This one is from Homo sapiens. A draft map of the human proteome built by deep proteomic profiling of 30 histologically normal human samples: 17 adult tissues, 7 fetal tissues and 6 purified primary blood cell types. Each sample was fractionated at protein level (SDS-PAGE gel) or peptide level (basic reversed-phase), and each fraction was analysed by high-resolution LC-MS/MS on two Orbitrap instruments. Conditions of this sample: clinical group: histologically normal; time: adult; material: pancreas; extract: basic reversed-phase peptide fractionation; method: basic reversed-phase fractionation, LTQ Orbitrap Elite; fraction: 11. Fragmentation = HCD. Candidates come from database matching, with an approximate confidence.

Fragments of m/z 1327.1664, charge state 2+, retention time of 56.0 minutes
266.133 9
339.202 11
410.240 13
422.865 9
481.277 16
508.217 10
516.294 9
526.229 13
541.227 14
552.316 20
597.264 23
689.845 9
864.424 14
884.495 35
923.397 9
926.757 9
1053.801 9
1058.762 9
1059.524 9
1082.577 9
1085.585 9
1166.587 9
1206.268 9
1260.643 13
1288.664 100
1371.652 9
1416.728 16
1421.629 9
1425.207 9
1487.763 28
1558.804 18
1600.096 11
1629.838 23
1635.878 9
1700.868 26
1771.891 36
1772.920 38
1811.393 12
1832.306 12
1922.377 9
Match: ASGPSGSAPAVAAAAAQPGSYPALSAQAAR
Match confidence: fairly confident, 90%
Formula: C113H181N35O39
Calculated monoisotopic mass: 2652.3256 Da
Mass error: -2.8 ppm
Matched intensity: 59%
Measured neutral mass: 2652.318 Da
Residues whose order the peaks leave open: A1-V11, P18-Y21, P22-S25, A26-R30
Peaks accounted for: 516.294 y5, 884.495 y9, 1288.664 y13, 1416.728 y14, 1487.763 y15, 1558.804 y16, 1629.838 y17, 1700.868 y18, 1771.891 y19, 1166.587 b15, 526.229 b7-H2O, 597.264 b8-H2O, 864.424 b11-H2O, 339.202 APAV internal, 410.240 PAVAA internal, 481.277 PAVAAA internal